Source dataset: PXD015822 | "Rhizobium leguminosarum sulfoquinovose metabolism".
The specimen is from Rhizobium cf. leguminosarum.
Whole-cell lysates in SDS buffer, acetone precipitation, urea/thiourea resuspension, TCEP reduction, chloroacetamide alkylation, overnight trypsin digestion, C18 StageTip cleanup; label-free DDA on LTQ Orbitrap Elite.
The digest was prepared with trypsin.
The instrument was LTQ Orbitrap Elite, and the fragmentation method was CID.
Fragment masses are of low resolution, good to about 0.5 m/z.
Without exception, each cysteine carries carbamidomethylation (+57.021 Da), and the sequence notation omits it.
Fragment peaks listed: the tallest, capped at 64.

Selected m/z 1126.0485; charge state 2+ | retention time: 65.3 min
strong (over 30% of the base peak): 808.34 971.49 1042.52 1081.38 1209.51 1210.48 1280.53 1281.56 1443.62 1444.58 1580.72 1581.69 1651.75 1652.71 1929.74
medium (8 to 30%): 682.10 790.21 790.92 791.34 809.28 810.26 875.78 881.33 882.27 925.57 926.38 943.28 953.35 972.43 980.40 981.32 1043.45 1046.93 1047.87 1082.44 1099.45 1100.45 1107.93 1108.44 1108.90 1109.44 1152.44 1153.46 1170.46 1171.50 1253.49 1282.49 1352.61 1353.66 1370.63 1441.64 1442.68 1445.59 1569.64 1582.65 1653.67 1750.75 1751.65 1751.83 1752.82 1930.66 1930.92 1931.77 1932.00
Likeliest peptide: ASGSVVVAHYAGATVAQMNDFR
Probability: 99%
Modifications: none | Formula: C97H151N29O31S | Precursor mass error: -1.2 ppm | Intensity explained: 82% | Measured neutral mass: 2250.082 Da | Order not fixed by the main ion series: A1-S2, G3-V5, M18-D20, F21-R22
Marked peaks: [(1443.62, "y13"), (1280.53, "y12"), (1651.75, "y15"), (1581.69, "y14 iso1"), (1281.56, "y12 iso1"), (1444.58, "y13 iso1"), (1580.72, "y14"), (1209.51, "y11"), (1210.48, "y11 iso1"), (1652.71, "y15 iso1"), (971.49, "b10"), (1929.74, "b20"), (1042.52, "b11"), (1081.38, "y9"), (808.34, "b9"), (881.33, "y7"), (1750.75, "y16"), (1170.46, "b13"), (972.43, "b10 iso1"), (1352.61, "b15-H2O"), (1043.45, "b11 iso1"), (1082.44, "y9 iso1"), (925.57, "y17^2+"), (1930.66, "b20 iso1"), (1152.44, "y10"), (810.26, "y6"), (809.28, "b9 iso1"), (1751.65, "y16 iso1"), (980.40, "y8"), (875.78, "y16^2+"), (953.35, "b10-H2O"), (1171.50, "b13 iso1"), (1099.45, "b12"), (1353.66, "b15-H2O iso1"), (1370.63, "b15"), (682.10, "y5"), (1442.68, "b16 iso1"), (1441.64, "b16"), (1046.93, "y20^2+"), (1100.45, "b12 iso1"), (1253.49, "b14-H2O"), (981.32, "y8 iso1"), (790.92, "y14^2+"), (1569.64, "b17"), (1153.46, "y10 iso1")]